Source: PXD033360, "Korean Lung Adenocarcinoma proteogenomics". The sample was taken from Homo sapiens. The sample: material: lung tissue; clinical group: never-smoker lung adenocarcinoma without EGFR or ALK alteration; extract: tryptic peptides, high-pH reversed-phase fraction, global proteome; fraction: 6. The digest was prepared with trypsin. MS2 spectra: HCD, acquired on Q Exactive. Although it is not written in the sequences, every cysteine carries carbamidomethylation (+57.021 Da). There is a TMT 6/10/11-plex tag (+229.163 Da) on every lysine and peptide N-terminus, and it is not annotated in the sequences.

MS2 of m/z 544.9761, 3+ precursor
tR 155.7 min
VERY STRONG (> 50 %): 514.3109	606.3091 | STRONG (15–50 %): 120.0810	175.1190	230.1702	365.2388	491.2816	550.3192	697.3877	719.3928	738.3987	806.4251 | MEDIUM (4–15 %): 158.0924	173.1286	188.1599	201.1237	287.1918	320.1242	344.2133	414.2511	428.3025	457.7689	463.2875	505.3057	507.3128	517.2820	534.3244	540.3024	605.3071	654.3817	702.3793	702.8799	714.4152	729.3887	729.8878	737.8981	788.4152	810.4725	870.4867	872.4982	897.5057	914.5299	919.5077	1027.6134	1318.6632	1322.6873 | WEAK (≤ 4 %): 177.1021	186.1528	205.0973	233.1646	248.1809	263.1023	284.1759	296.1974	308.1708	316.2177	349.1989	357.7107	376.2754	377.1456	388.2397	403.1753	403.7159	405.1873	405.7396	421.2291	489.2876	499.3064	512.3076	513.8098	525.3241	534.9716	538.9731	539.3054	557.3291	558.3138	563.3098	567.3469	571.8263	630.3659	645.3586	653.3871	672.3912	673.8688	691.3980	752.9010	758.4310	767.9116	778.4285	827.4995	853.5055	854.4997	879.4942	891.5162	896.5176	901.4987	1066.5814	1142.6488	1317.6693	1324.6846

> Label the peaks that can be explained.
230.17 cleaved tag, 287.19 b1, 349.20 y4-NH3++, 357.71 y4++, 376.28 y1, 405.74 y5-NH3++, 414.25 y5++, 538.97 parent-H2O+++, 539.31 parent-NH3+++, 673.87 y9++, 691.40 b4, 697.39 y4-NH3, 714.42 y4, 778.43 a5, 788.42 b5-H2O, 806.43 b5, 810.47 y5-NH3, 827.50 y5, 891.52 a6, 901.50 b6-H2O, 919.51 b6

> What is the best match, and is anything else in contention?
{"GYIQDLHNSK": "probable"}

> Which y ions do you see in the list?
y1, y4, y5 and y9.

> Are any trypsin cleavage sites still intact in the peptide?
There are none.